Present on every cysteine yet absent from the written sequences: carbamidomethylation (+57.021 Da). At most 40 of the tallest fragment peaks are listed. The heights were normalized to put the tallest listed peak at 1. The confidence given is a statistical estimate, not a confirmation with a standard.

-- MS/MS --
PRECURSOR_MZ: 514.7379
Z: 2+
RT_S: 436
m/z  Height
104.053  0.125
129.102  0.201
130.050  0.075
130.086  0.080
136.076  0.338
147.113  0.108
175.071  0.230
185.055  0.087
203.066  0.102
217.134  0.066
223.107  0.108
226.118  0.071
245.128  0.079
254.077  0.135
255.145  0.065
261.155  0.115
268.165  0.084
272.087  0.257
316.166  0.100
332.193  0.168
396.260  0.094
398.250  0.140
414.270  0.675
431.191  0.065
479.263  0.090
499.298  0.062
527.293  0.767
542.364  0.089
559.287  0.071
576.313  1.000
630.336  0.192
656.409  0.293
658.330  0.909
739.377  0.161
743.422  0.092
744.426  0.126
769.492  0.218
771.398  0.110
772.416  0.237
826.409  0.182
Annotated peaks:
147.11  y1 +K
261.16  y2 +N
332.19  y3 +A
479.26  y4 +F
576.31  y5 +P
739.38  y6 +Y
826.41  y7 +S
203.07  b2 +DS
129.10  y1-H2O
130.09  y1-NH3
559.29  y5-NH3
185.06  b2-H2O
272.09  b3-H2O
175.07  a2
316.17  internal PFA
136.08  imm Y
Matches:
1) DSSYPFANK (prob. 99%)
Mods: none | Formula: C46H65N11O16 | Precursor error: +0.2 ppm | Share of listed intensity explained: 40% | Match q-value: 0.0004 | Observed mass: 1027.461 Da | Stretches of unproven order: D1-S2

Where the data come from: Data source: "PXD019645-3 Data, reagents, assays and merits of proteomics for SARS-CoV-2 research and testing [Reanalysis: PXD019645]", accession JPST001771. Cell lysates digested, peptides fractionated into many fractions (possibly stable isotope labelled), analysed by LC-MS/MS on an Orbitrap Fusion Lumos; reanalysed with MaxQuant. Digestion protease: trypsin. Instrument used: Orbitrap Fusion Lumos.